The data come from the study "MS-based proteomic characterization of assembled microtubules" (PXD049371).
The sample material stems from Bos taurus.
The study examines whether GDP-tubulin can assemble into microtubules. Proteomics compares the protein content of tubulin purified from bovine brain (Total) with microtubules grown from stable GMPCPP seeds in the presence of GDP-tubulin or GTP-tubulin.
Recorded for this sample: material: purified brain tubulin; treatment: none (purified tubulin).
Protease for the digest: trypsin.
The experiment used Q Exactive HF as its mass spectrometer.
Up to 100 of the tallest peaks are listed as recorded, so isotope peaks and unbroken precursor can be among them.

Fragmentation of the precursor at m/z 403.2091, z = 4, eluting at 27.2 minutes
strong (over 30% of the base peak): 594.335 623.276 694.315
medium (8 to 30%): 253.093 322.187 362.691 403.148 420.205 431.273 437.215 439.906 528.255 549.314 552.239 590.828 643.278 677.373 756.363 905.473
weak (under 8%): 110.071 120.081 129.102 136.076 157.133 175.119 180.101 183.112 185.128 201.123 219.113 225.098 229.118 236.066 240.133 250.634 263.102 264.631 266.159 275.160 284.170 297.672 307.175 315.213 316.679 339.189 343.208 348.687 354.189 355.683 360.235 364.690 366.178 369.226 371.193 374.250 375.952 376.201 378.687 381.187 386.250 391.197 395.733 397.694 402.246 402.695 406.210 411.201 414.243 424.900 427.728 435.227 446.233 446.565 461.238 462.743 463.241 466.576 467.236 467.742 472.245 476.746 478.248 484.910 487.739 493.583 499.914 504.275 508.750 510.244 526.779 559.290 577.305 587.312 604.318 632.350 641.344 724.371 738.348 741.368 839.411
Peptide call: LDHKFDLM(ox)YAK(cam)R [0.90]
Mods: oxidation on M8 and carbamidomethylation on K11; Theoretical neutral mass: 1608.8082 Da; Error: -0.6 ppm; Share of listed intensity explained: 29%; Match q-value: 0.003
Assignments:
- 175.119: y1
- 360.235: y2
- 431.273: y3
- 594.335: y4
- 297.672: y4^2+
- 741.368: y5
- 371.193: y5^2+
- 427.728: y6^2+
- 461.238: y10^3+
- 229.118: b2
- 366.178: b3
- 641.344: b5
- 756.363: b6
- 378.687: b6^2+
- 435.227: b7^2+
- 508.750: b8^2+
- 343.208: y2-NH3
- 414.243: y3-NH3
- 577.305: y4-NH3
- 677.373: y5-CH4SO
- 339.189: y5-CH4SO^2+
- 395.733: y6-CH4SO^2+
- 738.348: b6-H2O
- 201.123: a2
- 381.187: internal DHK
- 391.197: internal KFD
- 528.255: internal DHKF
- 110.071: imm H
- 120.081: imm F
- 136.076: imm Y